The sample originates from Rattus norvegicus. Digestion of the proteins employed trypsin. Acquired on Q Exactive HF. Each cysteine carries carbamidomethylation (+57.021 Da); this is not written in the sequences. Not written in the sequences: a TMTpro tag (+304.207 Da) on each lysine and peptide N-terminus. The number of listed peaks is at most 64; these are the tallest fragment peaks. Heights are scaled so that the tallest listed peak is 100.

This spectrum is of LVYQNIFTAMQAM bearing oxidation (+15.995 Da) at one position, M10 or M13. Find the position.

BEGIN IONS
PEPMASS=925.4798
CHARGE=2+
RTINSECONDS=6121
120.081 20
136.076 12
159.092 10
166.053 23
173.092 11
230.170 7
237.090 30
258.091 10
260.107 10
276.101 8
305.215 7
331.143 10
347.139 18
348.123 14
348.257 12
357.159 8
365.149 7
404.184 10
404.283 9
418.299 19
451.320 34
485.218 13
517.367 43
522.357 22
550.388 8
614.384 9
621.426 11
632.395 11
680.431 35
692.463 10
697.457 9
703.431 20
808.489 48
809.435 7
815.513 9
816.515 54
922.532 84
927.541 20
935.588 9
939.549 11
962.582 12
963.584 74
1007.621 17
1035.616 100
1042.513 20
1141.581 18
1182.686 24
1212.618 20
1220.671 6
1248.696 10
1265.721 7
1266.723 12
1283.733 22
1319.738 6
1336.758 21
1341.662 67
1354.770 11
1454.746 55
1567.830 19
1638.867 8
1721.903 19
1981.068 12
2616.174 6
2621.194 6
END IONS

The location is M13: LVYQNIFTAMQAM(+15.99). When tested against y1 at 166.053, y2 at 237.090 and y3 at 365.149, the placement at M13 holds and the placement at M10 does not.

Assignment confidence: 99%
Assignments:
- y1, 166.05
- y2, 237.09
- y3, 365.15
- b1, 418.30
- b2, 517.37
- b3, 680.43
- b4, 808.49
- b5, 922.53
- b6, 1035.62
- b7, 1182.69
- b8, 1283.73
- b9, 1354.77
- y2-CH4SO, 173.09
- y3-H2O, 347.14
- y3-NH3, 348.12
- b8-H2O, 1265.72
- b9-H2O, 1336.76
- a6, 1007.62
- internal MQ, 260.11
- internal AMQ, 331.14
- immonium F, 120.08
- immonium Y, 136.08
- whole tag, 305.22